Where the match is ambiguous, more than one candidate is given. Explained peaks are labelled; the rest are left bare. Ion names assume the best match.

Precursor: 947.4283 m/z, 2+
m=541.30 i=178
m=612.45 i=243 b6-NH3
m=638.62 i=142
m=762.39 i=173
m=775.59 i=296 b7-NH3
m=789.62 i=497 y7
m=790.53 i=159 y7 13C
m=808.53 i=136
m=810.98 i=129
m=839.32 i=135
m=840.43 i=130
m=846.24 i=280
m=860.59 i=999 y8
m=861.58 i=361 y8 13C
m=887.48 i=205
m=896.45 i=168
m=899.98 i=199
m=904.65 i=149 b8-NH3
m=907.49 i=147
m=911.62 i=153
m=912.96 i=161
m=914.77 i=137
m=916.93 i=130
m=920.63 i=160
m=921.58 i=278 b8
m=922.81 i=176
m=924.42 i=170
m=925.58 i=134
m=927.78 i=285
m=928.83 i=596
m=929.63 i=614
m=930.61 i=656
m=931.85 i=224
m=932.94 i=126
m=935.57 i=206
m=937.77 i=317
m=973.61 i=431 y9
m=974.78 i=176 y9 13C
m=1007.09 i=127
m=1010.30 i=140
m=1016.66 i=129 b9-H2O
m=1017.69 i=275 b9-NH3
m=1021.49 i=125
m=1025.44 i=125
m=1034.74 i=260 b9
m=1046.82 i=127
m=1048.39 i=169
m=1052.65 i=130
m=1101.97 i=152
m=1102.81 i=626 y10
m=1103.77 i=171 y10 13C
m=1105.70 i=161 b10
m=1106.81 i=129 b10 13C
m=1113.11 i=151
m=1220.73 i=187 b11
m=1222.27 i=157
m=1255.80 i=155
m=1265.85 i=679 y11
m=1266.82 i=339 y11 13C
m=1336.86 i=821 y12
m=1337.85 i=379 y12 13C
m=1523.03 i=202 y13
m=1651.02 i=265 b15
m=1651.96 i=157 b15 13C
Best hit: ADANWAYEIADDLSDPK
How sure: 0.99
Mass error: -0.4 ppm; Matched intensity: 52%; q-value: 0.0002; Order not shown by the fragments: A1-N4, D12-D15, P16-K17

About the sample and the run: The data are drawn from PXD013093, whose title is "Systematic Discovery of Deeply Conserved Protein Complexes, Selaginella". The sample was prepared from Selaginella moellendorffii. The proteins were cleaved with trypsin. The peptides were measured on Orbitrap Fusion Lumos. Fragment masses are of low resolution, good to about 0.5 m/z.